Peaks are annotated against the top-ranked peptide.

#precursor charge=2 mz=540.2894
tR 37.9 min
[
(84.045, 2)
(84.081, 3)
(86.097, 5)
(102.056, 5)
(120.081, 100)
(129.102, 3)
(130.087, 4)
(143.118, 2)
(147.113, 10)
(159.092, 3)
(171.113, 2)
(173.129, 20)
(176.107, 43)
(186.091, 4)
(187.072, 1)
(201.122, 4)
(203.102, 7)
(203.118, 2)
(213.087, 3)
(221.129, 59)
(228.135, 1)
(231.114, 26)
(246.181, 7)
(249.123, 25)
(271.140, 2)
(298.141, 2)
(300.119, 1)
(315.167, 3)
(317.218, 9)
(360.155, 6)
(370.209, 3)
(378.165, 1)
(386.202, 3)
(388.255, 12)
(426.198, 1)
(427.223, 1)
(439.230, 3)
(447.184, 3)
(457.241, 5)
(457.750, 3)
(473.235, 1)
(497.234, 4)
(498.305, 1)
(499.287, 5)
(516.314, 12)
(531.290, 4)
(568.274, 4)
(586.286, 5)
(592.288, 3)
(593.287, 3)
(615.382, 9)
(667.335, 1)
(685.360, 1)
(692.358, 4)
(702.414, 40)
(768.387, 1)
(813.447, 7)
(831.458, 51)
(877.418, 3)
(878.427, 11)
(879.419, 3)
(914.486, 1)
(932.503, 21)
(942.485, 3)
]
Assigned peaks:
- 147.113: y1
- 246.181: y2
- 317.218: y3
- 388.255: y4
- 516.314: y5
- 615.382: y6
- 702.414: y7
- 831.458: y8
- 932.503: y9
- 249.123: b2
- 378.165: b3
- 129.102: y1-H2O
- 130.087: y1-NH3
- 499.287: y5-NH3
- 813.447: y8-H2O
- 914.486: y9-H2O
- 457.750: y9-H2O 2+
- 231.114: b2-H2O
- 360.155: b3-H2O
- 447.184: b4-H2O
- 221.129: a2
- 531.290: precursor-H2O 2+
- 143.118: internal-AV-CO
- 171.113: internal-AV
- 228.135: internal-VQ
- 271.140: internal-QAA
- 315.167: internal-SVQ
- 370.209: internal-VQAA
- 386.202: internal-SVQA
- 84.045: imm. E-H2O
- 84.081: imm. K-NH3
- 102.056: imm. E
- 120.081: imm. F
Matches: {"FTESVQAAVK": "99%"}
Mods: none
Formula: C48H78N12O16
Precursor mass error: -1.5 ppm
Explained intensity: 74%
Backbone bonds with an ion: 9 of 9
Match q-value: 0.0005
Observed mass: 1078.564 Da

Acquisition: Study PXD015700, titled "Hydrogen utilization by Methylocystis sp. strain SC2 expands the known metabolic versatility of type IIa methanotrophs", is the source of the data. Sample species: Methylocystis hydrogenophila. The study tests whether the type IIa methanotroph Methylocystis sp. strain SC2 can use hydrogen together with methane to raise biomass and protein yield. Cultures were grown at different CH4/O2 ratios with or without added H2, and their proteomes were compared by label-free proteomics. Recorded for this sample: strain: SC2; material: cells. enzyme=trypsin. The measurements were made on Q Exactive.